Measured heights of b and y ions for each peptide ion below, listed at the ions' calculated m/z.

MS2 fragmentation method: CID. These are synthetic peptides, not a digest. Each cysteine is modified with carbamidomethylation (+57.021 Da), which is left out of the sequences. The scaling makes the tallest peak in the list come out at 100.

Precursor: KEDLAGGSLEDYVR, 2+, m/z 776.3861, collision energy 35
258.145, 7% <b2>
274.187, 2% <y2>
373.172, 8% <b3>
379.688, 1% <b8++>
436.230, 1% <b9++>
437.251, 32% <y3>
441.222, 1% <y7++>
486.256, 7% <b4>
498.243, 1% <y9++>
533.762, 1% <y10++>
552.278, 14% <y4>
557.293, 15% <b5>
558.264, 3% <b11++>
590.304, 1% <y11++>
614.314, 5% <b6>
639.796, 1% <b12++>
671.336, 5% <b7>
681.320, 9% <y5>
689.330, 1% <b13++>
712.339, 4% <y13++>
758.368, 16% <b8>
794.404, 11% <y6>
871.452, 4% <b9>
881.436, 11% <y7>
938.458, 26% <y8>
995.479, 100% <y9>
1000.495, 8% <b10>
1066.516, 65% <y10>
1115.521, 33% <b11>
1179.600, 29% <y11>
1278.585, 2% <b12>
1294.627, 28% <y12>
1377.653, 7% <b13>
1423.670, 19% <y13>

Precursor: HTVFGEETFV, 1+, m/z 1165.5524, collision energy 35
338.182, 1% <b3>
366.202, 1% <y3>
485.251, 9% <b4>
495.245, 1% <y4>
542.272, 4% <b5>
624.288, 1% <y5>
671.315, 19% <b6>
681.309, 1% <y6>
800.357, 36% <b7>
828.377, 11% <y7>
901.405, 44% <b8>
927.446, 7% <y8>
1028.494, 2% <y9>
1048.473, 100% <b9>

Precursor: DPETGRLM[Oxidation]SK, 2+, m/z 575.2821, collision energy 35
213.087, 1% <b2>
234.145, 1% <y2>
342.130, 1% <b3>
354.197, 1% <y6++>
381.180, 1% <y3>
385.196, 1% <b7++>
404.721, 1% <y7++>
443.177, 1% <b4>
469.242, 2% <y8++>
494.264, 1% <y4>
500.199, 1% <b5>
502.229, 1% <b9++>
517.769, 100% <y9++>
650.365, 1% <y5>
656.300, 1% <b6>
707.387, 1% <y6>
769.384, 1% <b7>
808.435, 2% <y7>
916.419, 1% <b8>
937.477, 1% <y8>
1003.451, 1% <b9>

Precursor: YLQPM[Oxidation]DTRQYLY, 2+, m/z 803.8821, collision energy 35
277.155, 8% <b2>
295.165, 3% <y2>
405.213, 18% <b3>
458.229, 1% <y3>
479.735, 1% <y7++>
502.266, 1% <b4>
511.242, 5% <b8++>
553.253, 1% <y8++>
575.271, 7% <b9++>
586.287, 2% <y4>
601.779, 21% <y9++>
649.301, 12% <b5>
656.803, 69% <b10++>
665.808, 14% <y10++>
713.345, 100% <b11++>
722.350, 2% <y11++>
742.388, 5% <y5>
764.328, 5% <b6>
843.436, 9% <y6>
865.376, 2% <b7>
958.463, 4% <y7>
1021.477, 11% <b8>
1105.498, 1% <y8>
1149.536, 4% <b9>
1202.551, 92% <y9>
1312.599, 7% <b10>
1330.610, 3% <y10>
1425.683, 1% <b11>
1443.694, 1% <y11>